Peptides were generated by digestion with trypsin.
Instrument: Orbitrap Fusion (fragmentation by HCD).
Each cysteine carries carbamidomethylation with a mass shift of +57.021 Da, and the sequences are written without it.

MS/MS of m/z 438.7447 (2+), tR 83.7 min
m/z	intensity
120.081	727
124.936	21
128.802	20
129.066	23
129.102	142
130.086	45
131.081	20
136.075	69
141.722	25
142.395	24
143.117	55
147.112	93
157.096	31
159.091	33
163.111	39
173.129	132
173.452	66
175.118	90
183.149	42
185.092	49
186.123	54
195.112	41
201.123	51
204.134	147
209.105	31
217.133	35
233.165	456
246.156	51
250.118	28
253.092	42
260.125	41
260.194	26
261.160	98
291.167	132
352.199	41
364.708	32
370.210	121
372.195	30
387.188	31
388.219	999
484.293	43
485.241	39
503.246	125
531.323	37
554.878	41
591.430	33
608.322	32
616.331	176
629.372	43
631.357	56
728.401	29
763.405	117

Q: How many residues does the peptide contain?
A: Residue count: 8.

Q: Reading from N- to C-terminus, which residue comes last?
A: Lysine, K.

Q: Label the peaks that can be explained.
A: 147.112 y1; 204.134 y2; 291.167 y3; 388.219 y4; 503.246 y5; 616.331 y6; 763.405 y7; 261.160 b2; 129.102 y1-H2O; 130.086 y1-NH3; 186.123 y2-H2O; 370.210 y4-H2O; 485.241 y5-H2O; 233.165 a2; 157.096 internal PS-CO; 185.092 internal PS; 120.081 immonium F

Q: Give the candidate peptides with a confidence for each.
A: LFLDPSGK - 99%